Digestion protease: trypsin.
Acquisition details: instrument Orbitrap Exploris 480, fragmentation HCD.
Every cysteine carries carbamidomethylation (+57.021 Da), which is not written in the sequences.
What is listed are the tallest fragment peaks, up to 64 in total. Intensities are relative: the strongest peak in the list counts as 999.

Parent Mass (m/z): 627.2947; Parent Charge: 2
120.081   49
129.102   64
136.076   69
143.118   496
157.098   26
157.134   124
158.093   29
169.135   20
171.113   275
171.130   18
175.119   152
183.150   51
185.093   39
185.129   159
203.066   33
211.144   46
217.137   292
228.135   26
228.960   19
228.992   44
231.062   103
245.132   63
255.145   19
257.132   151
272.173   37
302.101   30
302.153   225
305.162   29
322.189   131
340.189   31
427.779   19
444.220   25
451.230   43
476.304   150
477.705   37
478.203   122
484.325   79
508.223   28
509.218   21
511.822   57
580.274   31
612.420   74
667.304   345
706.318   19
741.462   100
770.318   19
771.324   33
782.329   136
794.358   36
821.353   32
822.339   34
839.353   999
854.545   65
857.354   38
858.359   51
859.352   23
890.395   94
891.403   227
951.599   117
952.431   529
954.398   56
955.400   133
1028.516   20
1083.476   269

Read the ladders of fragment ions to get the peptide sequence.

For precursor m/z 627.2947 and charge 2+: neutral mass 1252.575 Da.

y-ion ladder, read starting at the C-terminus, from H2O plus a proton (19.018):
y1 175.119: +156.101 = R
y2 322.189: +147.070 = F
y3 451.230: +129.041 = E
y4 580.274: +129.044 = E
y5 667.304: +87.030 = S
y6 782.329: +115.025 = D
y7 839.353: +57.024 = G
y8 952.431: +113.078 = L/I
y9 1083.476: +131.045 = M
From the end of the y ladder to the whole peptide (MH+): 170.11 = possibly A + V, or G + L/I

In the b series, reading runs from the N-terminus and begins at a proton (1.007):
b2 171.113: +170.106 = possibly A + V, or G + L/I
b3 302.153: +131.040 = M

Sequence with mass gaps: [170.106 Da]MLGDSEEFR. L stands for leucine or isoleucine, which have the same mass.

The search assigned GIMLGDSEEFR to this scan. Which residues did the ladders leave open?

- GI: calculated 170.106, observed 170.106
The peptide's calculated mass is 1252.576 Da.

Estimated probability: 0.99
Peaks accounted for: 120.081 = imm(F); 143.118 = a2; 158.093 = y1-17; 171.113 = b2; 175.119 = y1; 203.066 = internal-DS; 217.137 = internal-IM-28; 245.132 = internal-IM; 302.153 = b3; 305.162 = y2-17; 322.189 = y2; 451.230 = y3; 580.274 = y4; 667.304 = y5; 782.329 = y6; 839.353 = y7; 952.431 = y8; 1083.476 = y9